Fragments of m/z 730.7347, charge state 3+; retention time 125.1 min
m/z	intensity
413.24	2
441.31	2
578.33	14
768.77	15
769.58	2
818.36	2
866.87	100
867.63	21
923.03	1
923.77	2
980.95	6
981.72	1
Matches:
1) ETDLPVGFIGVDALYSPIRK	90%
Chemical formula: C101H160N24O30; Calculated monoisotopic mass: 2189.1732 Da; Precursor mass error: +4.1 ppm; Bond coverage: 4 of 19; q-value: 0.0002; Residues whose order the peaks leave open: E1-T2, D3-L4, G7-K20
Peak assignments: y14^2 = 768.77, y15^2 = 818.36, y16^2 = 866.87, y16^3 = 578.33, y18^2 = 980.95, b4-H2O = 441.31

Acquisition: For digestion, trypsin was used. The data were collected using CID fragmentation. The fragment scans are low resolution (about ±0.5 m/z).